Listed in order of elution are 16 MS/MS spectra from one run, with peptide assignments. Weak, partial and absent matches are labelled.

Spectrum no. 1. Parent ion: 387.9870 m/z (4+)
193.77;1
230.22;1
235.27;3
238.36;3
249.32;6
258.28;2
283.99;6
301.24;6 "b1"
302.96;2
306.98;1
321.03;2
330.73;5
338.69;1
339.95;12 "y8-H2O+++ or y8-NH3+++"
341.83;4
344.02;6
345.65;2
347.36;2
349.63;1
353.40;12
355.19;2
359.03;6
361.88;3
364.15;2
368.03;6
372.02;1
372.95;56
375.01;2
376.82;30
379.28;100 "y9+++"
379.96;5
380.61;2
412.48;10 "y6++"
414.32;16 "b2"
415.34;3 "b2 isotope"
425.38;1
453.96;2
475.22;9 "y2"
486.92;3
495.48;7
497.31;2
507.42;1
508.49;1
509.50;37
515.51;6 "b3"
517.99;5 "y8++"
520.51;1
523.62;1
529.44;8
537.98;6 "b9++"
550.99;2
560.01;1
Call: (tmt)-ALTQT(-h2o)GGPHVK(tmt)
P(correct): 75%
Lower-ranked matches: (tmt)-ALT(-h2o)QTGGPHVK(tmt) (confidence 10%)
The peaks do not settle the modification site.

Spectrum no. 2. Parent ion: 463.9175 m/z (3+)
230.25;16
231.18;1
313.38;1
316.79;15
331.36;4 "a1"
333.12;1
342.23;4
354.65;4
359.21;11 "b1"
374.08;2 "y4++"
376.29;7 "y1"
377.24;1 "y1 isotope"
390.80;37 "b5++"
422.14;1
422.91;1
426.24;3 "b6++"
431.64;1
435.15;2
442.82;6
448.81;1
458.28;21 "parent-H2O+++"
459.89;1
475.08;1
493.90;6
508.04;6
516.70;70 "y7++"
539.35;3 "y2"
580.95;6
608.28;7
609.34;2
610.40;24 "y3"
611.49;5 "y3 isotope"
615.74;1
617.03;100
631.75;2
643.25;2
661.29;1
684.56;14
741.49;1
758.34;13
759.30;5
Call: (tmt)-ELGNDAYK(tmt) + a sodium ion in place of a proton (+21.982 Da) (site open)
P(correct): 90%

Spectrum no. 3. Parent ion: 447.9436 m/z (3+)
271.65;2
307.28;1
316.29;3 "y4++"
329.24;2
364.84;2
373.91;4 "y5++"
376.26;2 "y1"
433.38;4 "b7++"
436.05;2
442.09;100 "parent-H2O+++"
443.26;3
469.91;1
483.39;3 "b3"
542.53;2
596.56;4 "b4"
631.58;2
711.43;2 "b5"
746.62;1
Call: (tmt)-VPGIDAT(-h2o)TK(tmt)
P(correct): 60%
Lower-ranked matches: (tmt)-VPGIDATT(-h2o)K(tmt) (confidence 25%)
The peaks do not settle the modification site.

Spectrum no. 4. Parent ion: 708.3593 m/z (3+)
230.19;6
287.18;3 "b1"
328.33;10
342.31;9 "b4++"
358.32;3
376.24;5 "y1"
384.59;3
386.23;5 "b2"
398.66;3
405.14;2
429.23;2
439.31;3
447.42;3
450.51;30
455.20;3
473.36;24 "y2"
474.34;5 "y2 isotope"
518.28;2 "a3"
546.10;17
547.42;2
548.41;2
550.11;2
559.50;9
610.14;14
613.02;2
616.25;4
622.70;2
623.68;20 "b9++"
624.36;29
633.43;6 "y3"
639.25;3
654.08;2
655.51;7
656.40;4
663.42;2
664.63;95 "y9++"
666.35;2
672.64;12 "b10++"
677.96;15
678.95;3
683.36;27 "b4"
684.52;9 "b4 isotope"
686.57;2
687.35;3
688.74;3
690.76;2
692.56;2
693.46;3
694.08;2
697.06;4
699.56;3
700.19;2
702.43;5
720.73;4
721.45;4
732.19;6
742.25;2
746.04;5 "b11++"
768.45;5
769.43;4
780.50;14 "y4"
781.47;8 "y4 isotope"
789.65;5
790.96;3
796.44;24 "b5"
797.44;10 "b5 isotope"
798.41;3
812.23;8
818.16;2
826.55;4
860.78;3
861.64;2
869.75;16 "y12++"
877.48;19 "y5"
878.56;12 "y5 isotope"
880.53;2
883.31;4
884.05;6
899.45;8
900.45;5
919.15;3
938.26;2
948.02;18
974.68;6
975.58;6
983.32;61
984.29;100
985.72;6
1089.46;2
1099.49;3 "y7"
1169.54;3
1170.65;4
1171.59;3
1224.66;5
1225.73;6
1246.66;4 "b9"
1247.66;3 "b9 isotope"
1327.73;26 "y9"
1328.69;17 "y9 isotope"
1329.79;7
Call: (tmt)-GVC(cam)HIPMAEPFC(cam)PK(tmt) with a sodium ion in place of a proton (+21.982 Da) (unlocalised)
P(correct): 90%

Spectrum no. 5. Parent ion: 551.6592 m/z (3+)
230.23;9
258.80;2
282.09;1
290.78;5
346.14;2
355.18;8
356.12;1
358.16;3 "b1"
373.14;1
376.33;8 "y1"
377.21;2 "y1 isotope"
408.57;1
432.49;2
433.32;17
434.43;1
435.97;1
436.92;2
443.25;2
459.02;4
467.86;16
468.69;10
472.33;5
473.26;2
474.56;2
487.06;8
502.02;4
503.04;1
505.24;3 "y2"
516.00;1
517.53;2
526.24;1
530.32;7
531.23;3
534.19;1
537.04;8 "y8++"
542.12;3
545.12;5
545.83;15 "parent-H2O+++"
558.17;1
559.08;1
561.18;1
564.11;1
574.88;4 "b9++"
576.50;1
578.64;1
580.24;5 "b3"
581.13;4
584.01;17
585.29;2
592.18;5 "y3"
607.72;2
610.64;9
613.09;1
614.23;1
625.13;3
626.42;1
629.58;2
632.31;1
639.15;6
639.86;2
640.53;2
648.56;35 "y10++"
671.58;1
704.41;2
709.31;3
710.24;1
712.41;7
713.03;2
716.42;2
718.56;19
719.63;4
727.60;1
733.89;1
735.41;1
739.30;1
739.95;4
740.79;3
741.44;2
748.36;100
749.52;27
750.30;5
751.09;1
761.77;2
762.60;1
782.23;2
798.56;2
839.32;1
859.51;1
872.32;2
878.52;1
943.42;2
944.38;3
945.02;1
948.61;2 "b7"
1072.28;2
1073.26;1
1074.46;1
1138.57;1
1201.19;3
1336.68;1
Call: (tmt)-QEALLAAISEK(tmt) and a sodium ion in place of a proton (+21.982 Da), position not fixed by the fragments
P(correct): 55%

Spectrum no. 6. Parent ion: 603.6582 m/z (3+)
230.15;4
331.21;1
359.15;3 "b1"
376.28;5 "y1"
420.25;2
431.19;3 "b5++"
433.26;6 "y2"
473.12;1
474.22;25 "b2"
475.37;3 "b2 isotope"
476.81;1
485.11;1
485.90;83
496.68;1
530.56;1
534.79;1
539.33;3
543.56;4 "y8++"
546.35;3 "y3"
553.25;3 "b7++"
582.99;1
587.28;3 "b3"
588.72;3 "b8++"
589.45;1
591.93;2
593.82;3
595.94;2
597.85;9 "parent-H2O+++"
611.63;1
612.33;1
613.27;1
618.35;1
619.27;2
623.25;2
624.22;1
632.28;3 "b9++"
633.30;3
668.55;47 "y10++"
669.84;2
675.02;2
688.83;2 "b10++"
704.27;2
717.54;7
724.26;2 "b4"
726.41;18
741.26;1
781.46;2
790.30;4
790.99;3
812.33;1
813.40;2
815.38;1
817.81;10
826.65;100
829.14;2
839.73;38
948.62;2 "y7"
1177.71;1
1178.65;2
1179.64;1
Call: (tmt)-EDLHDMLASLGK(tmt) plus a sodium ion in place of a proton (+21.982 Da), site not determined
P(correct): 90%

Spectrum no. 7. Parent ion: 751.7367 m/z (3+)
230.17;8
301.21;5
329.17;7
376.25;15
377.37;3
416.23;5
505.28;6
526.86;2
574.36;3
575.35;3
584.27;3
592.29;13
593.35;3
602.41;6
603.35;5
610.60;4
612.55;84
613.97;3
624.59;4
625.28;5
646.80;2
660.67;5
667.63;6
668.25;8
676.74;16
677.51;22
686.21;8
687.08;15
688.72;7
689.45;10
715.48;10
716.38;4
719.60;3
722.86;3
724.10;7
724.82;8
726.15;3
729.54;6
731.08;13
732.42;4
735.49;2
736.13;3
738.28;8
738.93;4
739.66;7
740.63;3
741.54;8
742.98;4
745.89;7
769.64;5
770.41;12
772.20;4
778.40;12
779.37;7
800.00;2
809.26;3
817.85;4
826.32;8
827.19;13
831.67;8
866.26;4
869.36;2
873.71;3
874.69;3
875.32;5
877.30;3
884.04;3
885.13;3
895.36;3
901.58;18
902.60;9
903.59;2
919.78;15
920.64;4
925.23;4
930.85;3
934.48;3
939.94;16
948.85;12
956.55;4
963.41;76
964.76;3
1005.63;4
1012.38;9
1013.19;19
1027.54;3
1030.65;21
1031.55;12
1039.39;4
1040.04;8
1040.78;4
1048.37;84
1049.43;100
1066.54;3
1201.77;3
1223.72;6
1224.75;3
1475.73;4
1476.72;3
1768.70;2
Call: unidentified

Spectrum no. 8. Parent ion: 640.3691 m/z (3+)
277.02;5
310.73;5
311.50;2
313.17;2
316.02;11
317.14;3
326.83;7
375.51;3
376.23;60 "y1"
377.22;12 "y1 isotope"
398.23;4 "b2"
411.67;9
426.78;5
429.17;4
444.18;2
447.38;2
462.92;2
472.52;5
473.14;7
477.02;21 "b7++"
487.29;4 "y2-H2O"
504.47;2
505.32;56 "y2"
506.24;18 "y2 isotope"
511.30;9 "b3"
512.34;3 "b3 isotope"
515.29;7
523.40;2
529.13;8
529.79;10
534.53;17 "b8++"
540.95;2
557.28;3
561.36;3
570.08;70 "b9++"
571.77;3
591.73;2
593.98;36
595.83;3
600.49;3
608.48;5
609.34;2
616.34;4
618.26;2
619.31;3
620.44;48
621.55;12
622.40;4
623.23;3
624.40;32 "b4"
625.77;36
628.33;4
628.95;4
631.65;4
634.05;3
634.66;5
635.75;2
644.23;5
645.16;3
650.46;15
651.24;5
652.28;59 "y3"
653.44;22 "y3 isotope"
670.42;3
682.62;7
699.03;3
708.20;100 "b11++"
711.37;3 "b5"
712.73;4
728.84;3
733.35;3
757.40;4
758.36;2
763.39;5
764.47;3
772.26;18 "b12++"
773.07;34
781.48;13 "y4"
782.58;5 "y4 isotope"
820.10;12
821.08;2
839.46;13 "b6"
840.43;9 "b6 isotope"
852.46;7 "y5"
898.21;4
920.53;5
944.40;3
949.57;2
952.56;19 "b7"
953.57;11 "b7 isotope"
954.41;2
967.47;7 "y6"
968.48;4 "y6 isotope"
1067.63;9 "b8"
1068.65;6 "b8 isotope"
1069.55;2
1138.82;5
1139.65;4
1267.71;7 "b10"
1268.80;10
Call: (tmt)-PALLSQIDAEFEK(tmt)
P(correct): 99%
Mods: a TMT 6/10/11-plex tag on the N-terminus and a TMT 6/10/11-plex tag on K13
Mass error: +2.0 ppm
Intensity explained: 58%
Cleavages seen: 11 of 12
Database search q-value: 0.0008
Residues the ladder does not order: P1-A2

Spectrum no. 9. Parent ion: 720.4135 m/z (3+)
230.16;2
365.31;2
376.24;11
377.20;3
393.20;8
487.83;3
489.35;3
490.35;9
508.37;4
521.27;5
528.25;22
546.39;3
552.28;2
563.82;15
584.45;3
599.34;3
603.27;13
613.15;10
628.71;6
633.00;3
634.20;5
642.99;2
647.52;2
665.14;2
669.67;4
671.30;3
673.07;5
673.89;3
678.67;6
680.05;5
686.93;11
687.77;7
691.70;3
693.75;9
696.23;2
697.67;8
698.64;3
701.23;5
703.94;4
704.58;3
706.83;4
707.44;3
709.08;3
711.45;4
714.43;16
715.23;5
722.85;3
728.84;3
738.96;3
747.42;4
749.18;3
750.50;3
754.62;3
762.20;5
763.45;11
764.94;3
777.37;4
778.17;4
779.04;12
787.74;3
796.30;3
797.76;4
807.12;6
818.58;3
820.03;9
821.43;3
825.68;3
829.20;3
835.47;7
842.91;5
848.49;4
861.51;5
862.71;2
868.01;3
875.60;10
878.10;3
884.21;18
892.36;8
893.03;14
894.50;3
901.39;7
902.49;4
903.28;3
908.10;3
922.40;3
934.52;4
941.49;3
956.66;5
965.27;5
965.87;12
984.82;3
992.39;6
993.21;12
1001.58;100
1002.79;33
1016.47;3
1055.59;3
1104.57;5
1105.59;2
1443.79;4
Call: no reliable match

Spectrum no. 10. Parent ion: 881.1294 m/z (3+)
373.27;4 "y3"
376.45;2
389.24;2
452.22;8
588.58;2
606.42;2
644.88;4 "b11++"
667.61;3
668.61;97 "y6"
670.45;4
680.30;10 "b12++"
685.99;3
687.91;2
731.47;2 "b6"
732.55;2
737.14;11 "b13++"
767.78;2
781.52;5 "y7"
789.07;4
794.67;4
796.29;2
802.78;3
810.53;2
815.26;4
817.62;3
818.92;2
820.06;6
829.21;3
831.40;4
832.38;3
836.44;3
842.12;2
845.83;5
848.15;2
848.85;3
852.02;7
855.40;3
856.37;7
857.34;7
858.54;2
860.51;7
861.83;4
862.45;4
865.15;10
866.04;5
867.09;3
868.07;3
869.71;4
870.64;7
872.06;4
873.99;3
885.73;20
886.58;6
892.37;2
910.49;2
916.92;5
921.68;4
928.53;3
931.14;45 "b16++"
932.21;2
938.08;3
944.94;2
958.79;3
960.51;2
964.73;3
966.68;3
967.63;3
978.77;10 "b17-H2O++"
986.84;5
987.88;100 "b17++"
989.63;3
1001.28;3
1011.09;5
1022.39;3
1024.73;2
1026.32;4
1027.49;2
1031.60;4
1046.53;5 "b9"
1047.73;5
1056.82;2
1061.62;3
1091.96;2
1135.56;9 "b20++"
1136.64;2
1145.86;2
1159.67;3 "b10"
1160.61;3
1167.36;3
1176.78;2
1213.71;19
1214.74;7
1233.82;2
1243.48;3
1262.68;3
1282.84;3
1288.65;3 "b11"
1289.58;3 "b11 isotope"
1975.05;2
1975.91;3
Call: (tmt)-DGNASGTTLLEALDC(cam)ILPPTRPT
P(correct): 90%
Mods: a TMT 6/10/11-plex tag on the N-terminus and carbamidomethylation on C15
Mass error: +1.2 ppm
Intensity explained: 49%
Cleavages seen: 9 of 22
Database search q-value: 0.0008
Residues the ladder does not order: D1-G6, T7-L9, D14-I16, P18-T20, R21-T23

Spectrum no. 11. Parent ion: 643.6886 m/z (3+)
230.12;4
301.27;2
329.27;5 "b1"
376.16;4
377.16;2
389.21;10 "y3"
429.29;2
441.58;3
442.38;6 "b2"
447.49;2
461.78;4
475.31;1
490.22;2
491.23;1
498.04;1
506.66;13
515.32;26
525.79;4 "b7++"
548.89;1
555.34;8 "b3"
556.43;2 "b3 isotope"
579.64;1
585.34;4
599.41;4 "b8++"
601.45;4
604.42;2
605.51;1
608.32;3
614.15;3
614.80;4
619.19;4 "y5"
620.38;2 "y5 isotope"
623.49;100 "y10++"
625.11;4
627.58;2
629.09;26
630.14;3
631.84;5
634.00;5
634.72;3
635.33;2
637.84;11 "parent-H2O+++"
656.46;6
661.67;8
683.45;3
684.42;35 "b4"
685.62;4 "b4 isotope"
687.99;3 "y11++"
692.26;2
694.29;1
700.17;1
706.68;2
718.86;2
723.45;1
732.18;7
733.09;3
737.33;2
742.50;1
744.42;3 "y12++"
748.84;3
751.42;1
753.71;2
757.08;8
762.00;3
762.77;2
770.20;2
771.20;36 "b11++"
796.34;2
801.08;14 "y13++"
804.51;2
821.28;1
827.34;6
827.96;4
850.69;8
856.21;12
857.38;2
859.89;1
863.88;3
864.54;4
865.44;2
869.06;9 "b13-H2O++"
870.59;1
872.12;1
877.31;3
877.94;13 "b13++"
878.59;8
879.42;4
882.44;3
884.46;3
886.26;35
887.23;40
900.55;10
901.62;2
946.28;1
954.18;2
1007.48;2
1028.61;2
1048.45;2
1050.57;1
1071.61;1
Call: (tmt)-VLLESEQFLTELTR, carrying a sodium ion in place of a proton (+21.982 Da) at an undetermined site
P(correct): 90%

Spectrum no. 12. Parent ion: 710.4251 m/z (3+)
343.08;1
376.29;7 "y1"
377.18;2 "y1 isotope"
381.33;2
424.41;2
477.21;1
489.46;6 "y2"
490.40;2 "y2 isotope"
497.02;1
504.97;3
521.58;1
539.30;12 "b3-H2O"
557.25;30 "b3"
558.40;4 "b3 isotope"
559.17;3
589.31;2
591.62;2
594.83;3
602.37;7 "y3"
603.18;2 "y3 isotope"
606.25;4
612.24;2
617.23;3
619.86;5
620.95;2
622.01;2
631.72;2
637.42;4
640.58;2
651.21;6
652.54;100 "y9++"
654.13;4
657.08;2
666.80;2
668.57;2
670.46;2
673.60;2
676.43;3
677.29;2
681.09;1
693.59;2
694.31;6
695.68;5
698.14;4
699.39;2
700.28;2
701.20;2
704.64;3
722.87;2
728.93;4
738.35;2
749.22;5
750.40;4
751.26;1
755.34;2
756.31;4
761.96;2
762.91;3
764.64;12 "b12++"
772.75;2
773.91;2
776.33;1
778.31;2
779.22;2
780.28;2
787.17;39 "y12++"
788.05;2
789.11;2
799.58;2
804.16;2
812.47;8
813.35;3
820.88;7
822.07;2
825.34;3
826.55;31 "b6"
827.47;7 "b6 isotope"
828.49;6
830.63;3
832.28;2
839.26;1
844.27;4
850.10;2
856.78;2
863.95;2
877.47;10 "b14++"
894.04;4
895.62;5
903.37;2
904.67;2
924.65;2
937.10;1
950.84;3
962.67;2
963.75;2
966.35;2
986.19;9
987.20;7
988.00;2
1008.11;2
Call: (tmt)-IVDGPDPENIILILK(tmt) with a sodium ion in place of a proton (+21.982 Da) (unlocalised)
P(correct): 90%

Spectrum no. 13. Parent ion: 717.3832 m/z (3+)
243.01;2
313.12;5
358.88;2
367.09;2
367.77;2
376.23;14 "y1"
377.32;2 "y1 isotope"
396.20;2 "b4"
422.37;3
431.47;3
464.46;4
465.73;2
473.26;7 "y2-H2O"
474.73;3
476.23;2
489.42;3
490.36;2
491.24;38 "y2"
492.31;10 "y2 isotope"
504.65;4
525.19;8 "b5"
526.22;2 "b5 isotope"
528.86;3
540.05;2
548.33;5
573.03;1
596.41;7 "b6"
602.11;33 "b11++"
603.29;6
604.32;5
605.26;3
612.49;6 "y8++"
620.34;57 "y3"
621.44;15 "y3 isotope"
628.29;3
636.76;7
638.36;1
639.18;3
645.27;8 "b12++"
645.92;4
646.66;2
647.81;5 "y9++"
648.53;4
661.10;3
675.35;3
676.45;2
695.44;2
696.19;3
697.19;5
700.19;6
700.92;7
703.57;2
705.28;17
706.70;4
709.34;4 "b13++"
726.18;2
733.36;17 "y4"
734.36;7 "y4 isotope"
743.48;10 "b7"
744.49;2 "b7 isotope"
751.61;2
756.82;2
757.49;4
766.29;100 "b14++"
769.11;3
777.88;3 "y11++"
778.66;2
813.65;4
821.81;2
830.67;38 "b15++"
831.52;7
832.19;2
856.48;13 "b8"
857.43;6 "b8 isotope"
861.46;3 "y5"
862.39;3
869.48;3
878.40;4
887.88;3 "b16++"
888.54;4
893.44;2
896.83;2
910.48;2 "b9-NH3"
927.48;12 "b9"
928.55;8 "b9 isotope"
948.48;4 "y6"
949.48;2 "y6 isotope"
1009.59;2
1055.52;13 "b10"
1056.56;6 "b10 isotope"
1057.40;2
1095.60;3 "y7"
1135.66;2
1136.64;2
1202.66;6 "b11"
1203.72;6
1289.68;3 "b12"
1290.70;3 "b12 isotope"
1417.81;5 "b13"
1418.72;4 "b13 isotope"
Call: NPALEAFLAQFSQLEDK(tmt)
P(correct): 99%
Mods: a TMT 6/10/11-plex tag on K17
Mass error: +0.9 ppm
Intensity explained: 71%
Cleavages seen: 13 of 16
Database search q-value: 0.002
Residues the ladder does not order: N1-L4

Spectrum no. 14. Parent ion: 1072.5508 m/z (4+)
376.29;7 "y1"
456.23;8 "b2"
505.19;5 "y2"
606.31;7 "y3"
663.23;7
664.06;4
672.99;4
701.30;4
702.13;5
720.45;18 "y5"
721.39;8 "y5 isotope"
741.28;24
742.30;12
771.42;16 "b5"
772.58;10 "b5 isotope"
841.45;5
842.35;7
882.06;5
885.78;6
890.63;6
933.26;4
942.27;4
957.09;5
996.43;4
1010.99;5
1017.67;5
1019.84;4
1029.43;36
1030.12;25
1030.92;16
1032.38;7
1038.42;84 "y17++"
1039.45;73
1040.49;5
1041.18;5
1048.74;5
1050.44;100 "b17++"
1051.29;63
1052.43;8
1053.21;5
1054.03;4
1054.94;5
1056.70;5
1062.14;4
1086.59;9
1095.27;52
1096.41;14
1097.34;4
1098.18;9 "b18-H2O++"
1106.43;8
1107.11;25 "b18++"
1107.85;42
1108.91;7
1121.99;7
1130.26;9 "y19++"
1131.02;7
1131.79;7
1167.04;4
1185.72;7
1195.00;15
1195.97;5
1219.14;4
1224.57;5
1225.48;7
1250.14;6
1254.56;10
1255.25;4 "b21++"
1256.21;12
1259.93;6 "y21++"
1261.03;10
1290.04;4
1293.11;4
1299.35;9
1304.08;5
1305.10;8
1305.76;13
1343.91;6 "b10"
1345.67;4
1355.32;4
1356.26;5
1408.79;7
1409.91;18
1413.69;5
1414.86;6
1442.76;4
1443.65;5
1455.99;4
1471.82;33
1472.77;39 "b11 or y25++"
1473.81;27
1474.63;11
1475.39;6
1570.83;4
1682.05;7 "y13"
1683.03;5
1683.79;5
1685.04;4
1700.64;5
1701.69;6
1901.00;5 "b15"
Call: (tmt)-IISLDPSDC(cam)LQ(deam)PLSMQALPAQPESLC(cam)IVEMGGTEK(tmt)
P(correct): 45%
Lower-ranked matches: (tmt)-IISLDPSDC(cam)LQPLSMQ(deam)ALPAQPESLC(cam)IVEMGGTEK(tmt) (confidence 15%); (tmt)-IISLDPSDC(cam)LQPLSMQALPAQPESLC(cam)IVEMGGTEK(tmt) with an M+1 precursor (confidence 5%); (tmt)-IISLDPSDC(cam)LQPLSMQALPAQ(deam)PESLC(cam)IVEMGGTEK(tmt) (confidence 5%)

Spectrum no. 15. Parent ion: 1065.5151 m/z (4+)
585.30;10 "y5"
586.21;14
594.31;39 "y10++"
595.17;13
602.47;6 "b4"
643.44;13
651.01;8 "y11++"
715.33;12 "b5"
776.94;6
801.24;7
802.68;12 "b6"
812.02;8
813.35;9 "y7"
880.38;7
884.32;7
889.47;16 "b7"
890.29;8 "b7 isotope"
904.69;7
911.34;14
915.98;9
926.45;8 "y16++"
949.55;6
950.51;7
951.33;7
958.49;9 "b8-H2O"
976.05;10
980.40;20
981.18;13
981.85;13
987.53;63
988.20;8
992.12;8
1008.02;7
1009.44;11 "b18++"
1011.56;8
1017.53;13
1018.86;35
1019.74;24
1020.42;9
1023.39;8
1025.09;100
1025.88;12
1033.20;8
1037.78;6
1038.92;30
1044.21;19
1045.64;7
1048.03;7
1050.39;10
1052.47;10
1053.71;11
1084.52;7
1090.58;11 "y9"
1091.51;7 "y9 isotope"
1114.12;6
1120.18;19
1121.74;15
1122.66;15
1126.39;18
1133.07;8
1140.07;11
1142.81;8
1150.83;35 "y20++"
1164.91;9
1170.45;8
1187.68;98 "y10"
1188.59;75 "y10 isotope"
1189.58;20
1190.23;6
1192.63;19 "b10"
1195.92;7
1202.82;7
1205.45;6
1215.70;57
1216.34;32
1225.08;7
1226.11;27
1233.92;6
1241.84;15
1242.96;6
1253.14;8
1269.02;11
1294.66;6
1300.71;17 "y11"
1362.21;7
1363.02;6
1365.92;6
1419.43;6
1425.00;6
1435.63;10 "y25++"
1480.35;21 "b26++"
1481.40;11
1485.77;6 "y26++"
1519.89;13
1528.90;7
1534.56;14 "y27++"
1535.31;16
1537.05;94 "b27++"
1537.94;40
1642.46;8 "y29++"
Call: (tmt)-TLSAISSSTDPTSYDGFGPFM(ox)PGFDIIPYNDLPALER + a sodium ion in place of a proton (+21.982 Da) (site open)
P(correct): 40%

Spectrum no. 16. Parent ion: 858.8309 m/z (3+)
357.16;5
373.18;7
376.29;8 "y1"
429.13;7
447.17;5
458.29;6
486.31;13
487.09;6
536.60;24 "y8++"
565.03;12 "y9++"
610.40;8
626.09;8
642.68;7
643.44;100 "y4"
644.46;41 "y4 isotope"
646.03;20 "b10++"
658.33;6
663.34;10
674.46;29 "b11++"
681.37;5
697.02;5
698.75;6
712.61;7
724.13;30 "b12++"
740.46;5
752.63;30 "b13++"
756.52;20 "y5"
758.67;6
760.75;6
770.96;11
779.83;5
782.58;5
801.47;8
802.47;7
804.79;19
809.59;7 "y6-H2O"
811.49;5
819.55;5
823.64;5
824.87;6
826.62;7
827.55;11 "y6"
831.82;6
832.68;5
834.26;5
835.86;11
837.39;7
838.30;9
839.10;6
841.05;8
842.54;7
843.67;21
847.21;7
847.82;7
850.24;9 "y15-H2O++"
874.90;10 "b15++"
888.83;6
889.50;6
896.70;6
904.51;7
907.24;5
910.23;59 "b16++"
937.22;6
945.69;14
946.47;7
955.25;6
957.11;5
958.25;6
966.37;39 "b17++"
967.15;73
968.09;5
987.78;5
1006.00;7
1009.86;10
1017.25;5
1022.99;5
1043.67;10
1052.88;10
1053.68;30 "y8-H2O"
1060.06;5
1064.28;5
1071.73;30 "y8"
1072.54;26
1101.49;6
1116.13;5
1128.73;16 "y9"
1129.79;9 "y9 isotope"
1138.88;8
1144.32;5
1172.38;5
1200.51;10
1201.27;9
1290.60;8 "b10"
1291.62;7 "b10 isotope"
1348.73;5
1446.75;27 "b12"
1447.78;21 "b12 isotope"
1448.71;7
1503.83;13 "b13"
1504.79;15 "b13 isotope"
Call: (tmt)-PGDVLFDVFAGVGPFAIPVAK(tmt)
P(correct): 99%
Mods: a TMT 6/10/11-plex tag on the N-terminus and a TMT 6/10/11-plex tag on K21
Mass error: +1.8 ppm
Intensity explained: 51%
Cleavages seen: 8 of 20
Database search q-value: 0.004
Residues the ladder does not order: P1-A10, P14-F15, P18-A20

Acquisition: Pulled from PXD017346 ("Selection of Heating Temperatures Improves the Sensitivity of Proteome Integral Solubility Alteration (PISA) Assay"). The sample was sourced from Homo sapiens. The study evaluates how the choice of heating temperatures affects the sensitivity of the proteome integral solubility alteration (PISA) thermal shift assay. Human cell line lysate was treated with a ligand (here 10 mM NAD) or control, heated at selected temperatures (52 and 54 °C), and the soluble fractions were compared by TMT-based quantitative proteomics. Sample conditions: material: cell line lysate. Digestion: trypsin. Note that the data were acquired on Orbitrap Fusion with CID fragmentation. Fragment masses are of low resolution, good to about 0.5 m/z.